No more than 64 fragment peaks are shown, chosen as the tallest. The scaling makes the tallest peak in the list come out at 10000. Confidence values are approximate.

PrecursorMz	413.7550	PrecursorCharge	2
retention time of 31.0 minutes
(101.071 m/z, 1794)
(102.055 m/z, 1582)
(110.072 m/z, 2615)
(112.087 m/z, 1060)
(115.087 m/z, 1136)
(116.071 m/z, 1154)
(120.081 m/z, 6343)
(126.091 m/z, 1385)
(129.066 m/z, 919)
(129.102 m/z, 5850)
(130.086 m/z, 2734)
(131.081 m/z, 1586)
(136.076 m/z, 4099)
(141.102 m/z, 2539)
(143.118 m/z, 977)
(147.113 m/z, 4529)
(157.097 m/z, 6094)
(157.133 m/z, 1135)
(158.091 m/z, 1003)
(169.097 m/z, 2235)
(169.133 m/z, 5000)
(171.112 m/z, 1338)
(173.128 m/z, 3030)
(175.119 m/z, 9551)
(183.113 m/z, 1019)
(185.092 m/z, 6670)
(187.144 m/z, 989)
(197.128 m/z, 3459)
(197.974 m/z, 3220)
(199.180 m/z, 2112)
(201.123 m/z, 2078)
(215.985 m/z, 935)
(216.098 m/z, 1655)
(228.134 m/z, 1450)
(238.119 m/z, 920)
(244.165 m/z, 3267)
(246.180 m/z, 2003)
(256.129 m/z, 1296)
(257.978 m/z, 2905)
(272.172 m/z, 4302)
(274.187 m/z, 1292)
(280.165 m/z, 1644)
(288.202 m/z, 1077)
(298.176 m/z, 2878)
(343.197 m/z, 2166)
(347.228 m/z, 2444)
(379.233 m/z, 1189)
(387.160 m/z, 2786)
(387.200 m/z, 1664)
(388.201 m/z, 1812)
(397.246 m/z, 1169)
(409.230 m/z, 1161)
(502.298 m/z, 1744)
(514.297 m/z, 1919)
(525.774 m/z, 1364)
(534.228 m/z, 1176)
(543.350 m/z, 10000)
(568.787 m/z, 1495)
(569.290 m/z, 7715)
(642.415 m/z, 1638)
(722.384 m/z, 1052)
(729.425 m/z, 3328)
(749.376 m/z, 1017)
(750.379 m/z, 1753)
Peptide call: SPVPVTVK
Probability: 99%
PTMs: none
Formula: C38H67N9O11
Calculated mass: 825.4960 Da
Intensity explained: 29%
Cleavages seen: 5 of 7
Precursor neutral mass: 825.495 Da
What each peak is: 147.113 -> y1; 246.180 -> y2; 347.228 -> y3; 543.350 -> y5; 642.415 -> y6; 185.092 -> b2; 129.102 -> y1-H2O; 130.086 -> y1-NH3; 157.097 -> a2; 280.165 -> internal PVT-H2O; 298.176 -> internal PVT; 397.246 -> internal VPVT

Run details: Organism of origin: Drosophila melanogaster. The sample was digested using trypsin. Measured on Q Exactive (HCD).